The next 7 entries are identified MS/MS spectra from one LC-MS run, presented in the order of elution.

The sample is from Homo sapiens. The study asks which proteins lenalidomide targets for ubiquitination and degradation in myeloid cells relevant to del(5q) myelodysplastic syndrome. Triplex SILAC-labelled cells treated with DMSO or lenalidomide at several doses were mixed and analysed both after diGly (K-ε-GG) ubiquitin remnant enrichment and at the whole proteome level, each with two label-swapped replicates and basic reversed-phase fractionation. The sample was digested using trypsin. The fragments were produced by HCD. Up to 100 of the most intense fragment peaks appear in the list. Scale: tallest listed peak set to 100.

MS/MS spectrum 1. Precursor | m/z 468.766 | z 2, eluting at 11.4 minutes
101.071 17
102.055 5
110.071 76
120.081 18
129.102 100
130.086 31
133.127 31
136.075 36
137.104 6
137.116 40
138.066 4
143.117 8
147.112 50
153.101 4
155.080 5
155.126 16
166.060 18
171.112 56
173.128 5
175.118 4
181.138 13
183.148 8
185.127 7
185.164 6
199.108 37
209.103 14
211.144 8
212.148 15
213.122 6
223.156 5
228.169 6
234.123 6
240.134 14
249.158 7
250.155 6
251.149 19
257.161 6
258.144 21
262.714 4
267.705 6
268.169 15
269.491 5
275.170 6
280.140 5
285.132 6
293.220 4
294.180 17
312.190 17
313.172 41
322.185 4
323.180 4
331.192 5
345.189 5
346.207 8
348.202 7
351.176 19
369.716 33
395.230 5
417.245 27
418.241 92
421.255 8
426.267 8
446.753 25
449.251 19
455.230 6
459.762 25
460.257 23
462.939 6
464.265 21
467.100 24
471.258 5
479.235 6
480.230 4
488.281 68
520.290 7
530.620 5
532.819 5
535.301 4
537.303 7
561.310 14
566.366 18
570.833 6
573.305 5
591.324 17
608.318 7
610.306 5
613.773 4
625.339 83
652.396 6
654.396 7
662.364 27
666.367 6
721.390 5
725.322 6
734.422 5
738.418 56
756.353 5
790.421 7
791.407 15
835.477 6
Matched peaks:
147.112 → y1 +K
275.170 → y2 +Q
346.207 → y3 +A
417.245 → y4 +A
488.281 → y5 +A
625.339 → y6 +H
313.172 → y6(2+)
738.418 → y7 +L
369.716 → y7(2+)
835.477 → y8 +P
418.241 → y8(2+)
199.108 → b2 +TP
312.190 → b3 +L
449.251 → b4 +H
520.290 → b5 +A
591.324 → b6 +A
662.364 → b7 +A
790.421 → b8 +Q
129.102 → y1-H2O
130.086 → y1-NH3
257.161 → y2-H2O
258.144 → y2-NH3
471.258 → y5-NH3
608.318 → y6-NH3
721.390 → y7-NH3
294.180 → b3-H2O
573.305 → b6-H2O
171.112 → a2
421.255 → a4
459.762 → prec-H2O(2+)
460.257 → prec-NH3(2+)
183.148 → int(PL-CO)
209.103 → int(HA)
211.144 → int(PL)
223.156 → int(LH-CO)
251.149 → int(LH)
280.140 → int(HAA)
322.185 → int(LHA)
348.202 → int(PLH)
351.176 → int(HAAA)
561.310 → int(PLHAAA)
101.071 → immonium Q
110.071 → immonium H
ID: TPLHAAAQK
Confidence in the match: almost certain
Formula: C41H69N13O12; Order taken from the database: none

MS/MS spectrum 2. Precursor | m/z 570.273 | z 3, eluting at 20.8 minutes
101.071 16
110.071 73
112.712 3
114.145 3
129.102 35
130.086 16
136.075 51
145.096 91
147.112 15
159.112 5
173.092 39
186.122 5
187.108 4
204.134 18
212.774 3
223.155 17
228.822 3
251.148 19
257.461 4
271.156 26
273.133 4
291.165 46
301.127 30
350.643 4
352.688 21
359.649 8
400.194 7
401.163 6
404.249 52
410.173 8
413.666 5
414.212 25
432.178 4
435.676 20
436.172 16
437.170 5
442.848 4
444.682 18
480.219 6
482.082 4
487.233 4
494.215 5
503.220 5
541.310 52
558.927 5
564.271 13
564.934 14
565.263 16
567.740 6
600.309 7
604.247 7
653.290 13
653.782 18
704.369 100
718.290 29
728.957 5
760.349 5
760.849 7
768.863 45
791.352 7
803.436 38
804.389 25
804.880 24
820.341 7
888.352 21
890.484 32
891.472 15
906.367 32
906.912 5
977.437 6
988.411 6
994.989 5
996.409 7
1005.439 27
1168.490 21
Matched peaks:
147.112 → y1 +K
204.134 → y2 +G
291.165 → y3 +S
404.249 → y4 +I
541.310 → y5 +H
271.156 → y5(2+)
704.369 → y6 +Y
352.688 → y6(2+)
803.436 → y7 +V
768.863 → y13(2+)
804.389 → y14(2+) +A
173.092 → b2 +TA
604.247 → b5 +C(+57.02)RD
718.290 → b6 +N
359.649 → b6(2+)
410.173 → b7(2+) +T
906.367 → b8 +S
1005.439 → b9 +V
503.220 → b9(2+)
1168.490 → b10 +Y
653.290 → b11(2+) +H
129.102 → y1-H2O
130.086 → y1-NH3
186.122 → y2-H2O
187.108 → y2-NH3
760.349 → y13-NH3(2+)
350.643 → b6-H2O(2+)
401.163 → b7-H2O(2+)
888.352 → b8-H2O
444.682 → b8-H2O(2+)
988.411 → b9-NH3
494.215 → b9-H2O(2+)
145.096 → a2
977.437 → a9
564.271 → prec-H2O(3+)
223.155 → int(HI-CO)
251.148 → int(HI)
273.133 → int(YH-CO)
301.127 → int(YH)
400.194 → int(VYH)
414.212 → int(YHI)
110.071 → immonium H
136.075 → immonium Y
760.849 → y13-NH3(2+)+i
ID: TAC(+57.02)RDNTSVYHISGK
Confidence in the match: almost certain
Formula: C70H113N23O25S; Order taken from the database: C3-D5

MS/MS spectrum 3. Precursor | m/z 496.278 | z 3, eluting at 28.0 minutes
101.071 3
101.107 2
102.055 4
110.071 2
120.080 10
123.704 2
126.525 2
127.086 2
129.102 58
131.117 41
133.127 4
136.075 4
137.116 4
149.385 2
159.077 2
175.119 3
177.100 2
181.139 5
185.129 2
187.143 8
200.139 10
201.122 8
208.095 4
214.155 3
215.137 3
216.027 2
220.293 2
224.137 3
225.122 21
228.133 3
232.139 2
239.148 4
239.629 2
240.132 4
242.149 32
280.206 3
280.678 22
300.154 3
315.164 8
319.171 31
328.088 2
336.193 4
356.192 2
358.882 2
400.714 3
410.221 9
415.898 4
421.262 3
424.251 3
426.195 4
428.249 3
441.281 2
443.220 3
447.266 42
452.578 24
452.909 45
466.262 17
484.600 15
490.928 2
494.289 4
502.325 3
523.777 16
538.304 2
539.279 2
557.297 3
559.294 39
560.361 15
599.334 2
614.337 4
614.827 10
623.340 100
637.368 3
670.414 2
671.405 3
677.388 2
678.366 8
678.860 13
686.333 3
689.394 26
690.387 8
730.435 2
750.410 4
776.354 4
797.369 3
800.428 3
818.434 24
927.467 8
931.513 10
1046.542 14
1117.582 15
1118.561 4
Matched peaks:
175.119 → y1 +R
232.139 → y2 +G
319.171 → y3 +S
447.266 → y4 +K
224.137 → y4(2+)
280.678 → y5(2+) +I
689.394 → y6 +E
818.434 → y7 +E
931.513 → y8 +I
466.262 → y8(2+)
1046.542 → y9 +D
523.777 → y9(2+)
1117.582 → y10 +A
559.294 → y10(2+)
623.340 → y11(2+) +K
415.898 → y11(3+)
242.149 → b2 +LQ
441.281 → b4 +KA
927.467 → b8
336.193 → y6-H2O(2+)
800.428 → y7-H2O
400.714 → y7-H2O(2+)
614.337 → y11-H2O(2+)
614.827 → y11-NH3(2+)
678.366 → y12-H2O(2+)
678.860 → y12-NH3(2+)
225.122 → b2-NH3
424.251 → b4-NH3
539.279 → b5-NH3
214.155 → a2
200.139 → int(KA)
300.154 → int(ADI)
315.164 → int(KAD)
428.249 → int(KADI)
443.220 → int(QKAD)
101.071 → immonium Q
101.107 → immonium K
102.055 → immonium E
ID: LQKADIEEIKSGR
Confidence in the match: almost certain
Formula: C63H111N19O22; Order taken from the database: L1-Q2

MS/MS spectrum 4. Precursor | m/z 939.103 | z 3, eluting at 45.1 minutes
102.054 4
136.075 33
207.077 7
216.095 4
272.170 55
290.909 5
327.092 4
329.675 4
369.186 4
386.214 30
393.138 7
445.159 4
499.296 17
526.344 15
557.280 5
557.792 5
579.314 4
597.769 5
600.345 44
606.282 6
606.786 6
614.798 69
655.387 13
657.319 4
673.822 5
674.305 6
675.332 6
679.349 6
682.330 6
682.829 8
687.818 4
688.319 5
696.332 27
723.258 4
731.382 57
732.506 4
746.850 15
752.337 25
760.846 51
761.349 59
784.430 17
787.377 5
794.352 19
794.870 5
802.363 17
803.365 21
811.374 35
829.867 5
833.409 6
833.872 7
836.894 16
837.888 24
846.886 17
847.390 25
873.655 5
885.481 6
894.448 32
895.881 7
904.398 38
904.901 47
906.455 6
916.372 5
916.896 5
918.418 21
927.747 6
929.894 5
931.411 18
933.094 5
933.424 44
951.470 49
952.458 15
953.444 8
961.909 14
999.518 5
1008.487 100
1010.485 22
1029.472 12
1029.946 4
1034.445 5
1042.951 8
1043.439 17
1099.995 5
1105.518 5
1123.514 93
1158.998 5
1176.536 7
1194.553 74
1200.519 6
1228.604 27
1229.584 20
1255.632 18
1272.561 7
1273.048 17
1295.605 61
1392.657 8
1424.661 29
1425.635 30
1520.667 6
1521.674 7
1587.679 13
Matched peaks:
272.170 → y2 +PR
386.214 → y3 +N
499.296 → y4 +L
600.345 → y5 +T
731.382 → y6 +M
894.448 → y7 +Y
951.470 → y8 +G
1008.487 → y9 +G
1123.514 → y10 +D
1194.553 → y11 +A
1295.605 → y12 +T
1424.661 → y13 +E
794.352 → y14(2+) +Y
526.344 → b4
655.387 → b5 +E
784.430 → b6 +E
885.481 → b7 +T
999.518 → b8 +N
557.280 → b9(2+) +N
1228.604 → b10 +D
614.798 → b10(2+)
696.332 → b11(2+) +Y
1520.667 → b12 +E
760.846 → b12(2+)
811.374 → b13(2+) +T
846.886 → b14(2+) +A
904.398 → b15(2+) +D
1042.951 → b18(2+) +GGY
1158.998 → b20(2+) +MT
1272.561 → b22(2+) +LN
369.186 → y3-NH3
1105.518 → y10-H2O
1176.536 → y11-H2O
606.282 → b10-NH3(2+)
687.818 → b11-NH3(2+)
752.337 → b12-NH3(2+)
802.363 → b13-H2O(2+)
837.888 → b14-H2O(2+)
895.881 → b15-NH3(2+)
1034.445 → b18-NH3(2+)
933.094 → prec-H2O(3+)
933.424 → prec-NH3(3+)
216.095 → int(TN)
393.138 → int(NDY)
102.054 → immonium E
136.075 → immonium Y
606.786 → b10-NH3(2+)+i
688.319 → b11-NH3(2+)+i
761.349 → b12(2+)+i
847.390 → b14(2+)+i
904.901 → b15(2+)+i
1521.674 → b12+i
ID: KRQLEETNNDYETADGGYMTLNPR
Confidence in the match: almost certain
Formula: C117H183N35O44S; Order taken from the database: K1-L4, P23-R24

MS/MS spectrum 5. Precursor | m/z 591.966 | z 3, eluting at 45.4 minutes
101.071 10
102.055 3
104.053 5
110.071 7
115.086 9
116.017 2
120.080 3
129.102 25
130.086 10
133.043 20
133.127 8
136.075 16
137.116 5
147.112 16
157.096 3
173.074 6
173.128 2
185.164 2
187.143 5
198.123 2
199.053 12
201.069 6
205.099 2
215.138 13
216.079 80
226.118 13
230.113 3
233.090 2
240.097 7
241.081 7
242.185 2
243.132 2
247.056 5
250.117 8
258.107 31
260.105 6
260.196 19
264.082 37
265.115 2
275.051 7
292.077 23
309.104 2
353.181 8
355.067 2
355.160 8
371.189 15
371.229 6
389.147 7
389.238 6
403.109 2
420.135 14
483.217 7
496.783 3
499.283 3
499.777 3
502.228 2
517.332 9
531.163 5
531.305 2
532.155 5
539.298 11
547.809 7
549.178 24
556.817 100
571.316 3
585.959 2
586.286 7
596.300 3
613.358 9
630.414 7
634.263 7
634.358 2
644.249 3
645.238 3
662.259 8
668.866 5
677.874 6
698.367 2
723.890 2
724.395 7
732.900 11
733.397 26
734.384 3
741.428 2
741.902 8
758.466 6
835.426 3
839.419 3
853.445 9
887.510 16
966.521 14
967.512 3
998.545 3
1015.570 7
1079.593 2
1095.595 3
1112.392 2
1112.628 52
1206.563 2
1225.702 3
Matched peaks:
147.112 → y1 +K
260.196 → y2 +I
389.238 → y3 +E
517.332 → y4 +K
630.414 → y5 +I
758.466 → y6 +Q
887.510 → y7 +E
1015.570 → y8 +Q
1112.628 → y9 +P
556.817 → y9(2+)
1225.702 → y10 +I
613.358 → y10(2+)
677.874 → y11(2+) +E
741.902 → y12(2+) +Q
292.077 → b2 +C(+57.02)M
420.135 → b3 +Q
549.178 → b4 +E
662.259 → b5 +I
129.102 → y1-H2O
130.086 → y1-NH3
242.185 → y2-H2O
371.229 → y3-H2O
998.545 → y8-NH3
499.283 → y8-H2O(2+)
499.777 → y8-NH3(2+)
1095.595 → y9-NH3
547.809 → y9-H2O(2+)
668.866 → y11-H2O(2+)
732.900 → y12-H2O(2+)
733.397 → y12-NH3(2+)
403.109 → b3-NH3
531.163 → b4-H2O
532.155 → b4-NH3
644.249 → b5-H2O
645.238 → b5-NH3
133.043 → a1
264.082 → a2
634.263 → a5
585.959 → prec-H2O(3+)
586.286 → prec-NH3(3+)
198.123 → int(PQ-CO)
215.138 → int(EI-CO)
226.118 → int(PQ)
230.113 → int(QE-CO)
240.097 → int(QE-H2O)
243.132 → int(EI)
258.107 → int(QE)
260.105 → int(MQ)
353.181 → int(QEI-H2O)
355.160 → int(PQE)
371.189 → int(QEI)
389.147 → int(MQE)
483.217 → int(PQEQ)
502.228 → int(MQEI)
596.300 → int(PQEQI)
724.395 → int(PQEQIK)
101.071 → immonium Q
102.055 → immonium E
104.053 → immonium M
ID: C(+57.02)MQEIPQEQIKEIK
Confidence in the match: almost certain
Formula: C75H128N20O25S2; Order taken from the database: C1-M2

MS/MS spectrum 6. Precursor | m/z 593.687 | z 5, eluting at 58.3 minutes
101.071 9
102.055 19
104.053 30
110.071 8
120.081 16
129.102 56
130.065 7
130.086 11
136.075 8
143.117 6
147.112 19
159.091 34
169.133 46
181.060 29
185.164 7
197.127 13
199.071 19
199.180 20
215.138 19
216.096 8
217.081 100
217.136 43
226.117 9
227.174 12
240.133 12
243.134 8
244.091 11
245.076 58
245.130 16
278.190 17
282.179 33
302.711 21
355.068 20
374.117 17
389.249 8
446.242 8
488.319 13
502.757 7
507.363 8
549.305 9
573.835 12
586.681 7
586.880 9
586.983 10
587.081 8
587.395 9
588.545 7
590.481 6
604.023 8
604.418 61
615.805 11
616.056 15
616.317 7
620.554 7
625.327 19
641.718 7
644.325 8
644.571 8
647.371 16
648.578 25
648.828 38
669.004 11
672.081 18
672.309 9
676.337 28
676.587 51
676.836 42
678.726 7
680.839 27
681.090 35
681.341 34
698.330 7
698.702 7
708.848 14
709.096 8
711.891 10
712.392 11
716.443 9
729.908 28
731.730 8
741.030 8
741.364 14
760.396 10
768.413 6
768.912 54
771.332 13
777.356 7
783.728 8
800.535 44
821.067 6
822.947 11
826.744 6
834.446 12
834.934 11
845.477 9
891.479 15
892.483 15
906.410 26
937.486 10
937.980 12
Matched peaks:
147.112 → y1 +K
389.249 → y3 +NK
488.319 → y4 +V
587.395 → y5 +V
845.477 → y7 +EE
729.908 → y12(2+)
822.947 → y13(2+) +W
586.983 → y14(3+) +N
937.486 → y15(2+) +D
625.327 → y15(3+)
669.004 → y16(3+) +M
741.030 → y18(3+) +DT
783.728 → y19(3+) +K
826.744 → y20(3+) +E
245.076 → b2 +DE
374.117 → b3 +E
129.102 → y1-H2O
130.086 → y1-NH3
217.081 → a2
102.055 → immonium E
104.053 → immonium M
159.091 → immonium W
741.364 → y18(3+)+i
937.980 → y15(2+)+i
ID: DEELEKDTMDNWDEKKLEEVVNKK
Confidence in the match: almost certain
Formula: C126H202N32O48S; Order taken from the database: D1-E2, D7-T8, D13-L17, N22-K23

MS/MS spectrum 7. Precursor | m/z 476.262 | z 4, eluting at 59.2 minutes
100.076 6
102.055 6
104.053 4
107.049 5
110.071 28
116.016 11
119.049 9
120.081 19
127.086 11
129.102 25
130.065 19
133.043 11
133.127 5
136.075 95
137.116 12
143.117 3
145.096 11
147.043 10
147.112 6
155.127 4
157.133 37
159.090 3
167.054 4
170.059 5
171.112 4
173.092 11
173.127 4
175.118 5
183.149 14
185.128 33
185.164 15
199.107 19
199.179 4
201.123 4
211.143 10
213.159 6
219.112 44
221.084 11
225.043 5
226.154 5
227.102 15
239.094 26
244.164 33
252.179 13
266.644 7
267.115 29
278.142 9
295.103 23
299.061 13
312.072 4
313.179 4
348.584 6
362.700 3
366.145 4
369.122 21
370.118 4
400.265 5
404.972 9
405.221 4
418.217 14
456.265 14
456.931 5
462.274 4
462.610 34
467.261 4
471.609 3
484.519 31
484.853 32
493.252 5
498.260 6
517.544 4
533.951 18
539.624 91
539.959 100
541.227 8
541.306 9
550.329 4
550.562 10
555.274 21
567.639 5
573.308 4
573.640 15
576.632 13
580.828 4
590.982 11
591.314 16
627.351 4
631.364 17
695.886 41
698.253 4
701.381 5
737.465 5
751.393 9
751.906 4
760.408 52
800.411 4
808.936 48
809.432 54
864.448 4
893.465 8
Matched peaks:
175.118 → y1 +R
418.217 → y3 +GW
555.274 → y4 +H
278.142 → y4(2+)
893.465 → y7 +PLQ
631.364 → y10(2+) +VRL
695.886 → y11(2+) +E
760.408 → y12(2+) +E
808.936 → y13(2+) +P
539.624 → y13(3+)
404.972 → y13(4+)
573.308 → y14(3+) +T
185.128 → b2 +IA
751.393 → y12-H2O(2+)
800.411 → y13-NH3(2+)
157.133 → a2
102.055 → immonium E
110.071 → immonium H
159.090 → immonium W
405.221 → y13(4+)+i
539.959 → y13(3+)+i
809.432 → y13(2+)+i
ID: IATPEEVRLPLQHGWR
Confidence in the match: almost certain
Formula: C86H136N26O23; Order taken from the database: I1-A2, V7-L9, P10-Q12, G14-W15